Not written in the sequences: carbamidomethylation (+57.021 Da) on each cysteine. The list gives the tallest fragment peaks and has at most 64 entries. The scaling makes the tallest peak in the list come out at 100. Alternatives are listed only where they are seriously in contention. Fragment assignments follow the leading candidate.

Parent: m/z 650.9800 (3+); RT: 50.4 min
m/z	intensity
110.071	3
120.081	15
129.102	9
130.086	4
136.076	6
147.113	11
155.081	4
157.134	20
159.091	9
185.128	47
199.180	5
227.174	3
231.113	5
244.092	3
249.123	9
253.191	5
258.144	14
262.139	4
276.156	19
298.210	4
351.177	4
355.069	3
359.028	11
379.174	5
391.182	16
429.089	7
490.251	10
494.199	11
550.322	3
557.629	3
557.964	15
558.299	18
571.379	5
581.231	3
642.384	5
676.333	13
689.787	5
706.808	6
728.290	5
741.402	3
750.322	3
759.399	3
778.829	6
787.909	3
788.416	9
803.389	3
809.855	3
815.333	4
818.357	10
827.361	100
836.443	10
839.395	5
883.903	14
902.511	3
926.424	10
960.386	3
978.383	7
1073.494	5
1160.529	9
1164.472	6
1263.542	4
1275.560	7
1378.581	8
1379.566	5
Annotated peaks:
147.113,y1
276.156,y2
391.182,y3
490.251,y4
676.333,y5
839.395,y6
926.424,y7
1073.494,y8
1160.529,y9
1275.560,y10
706.808,y11++
750.322,y12++
778.829,y13++
827.361,y14++
883.903,y15++
185.128,b2
298.210,b3
129.102,y1-H2O
130.086,y1-NH3
258.144,y2-H2O
818.357,y14-H2O++
157.134,a2
155.081,int PG
379.174,int PGSH
494.199,int PGSHD
581.231,int PGSHDS
110.071,immonium H
120.081,immonium F
136.076,immonium Y
159.091,immonium W
Interpretation: LAIPGSHDSFSYWVDEK
Estimated confidence: 99%
Precursor error: +1.1 ppm | Taxon: Homo sapiens | Residues whose order the peaks leave open: L1-A2

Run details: The sample was prepared from Homo sapiens. Fragmentation: HCD.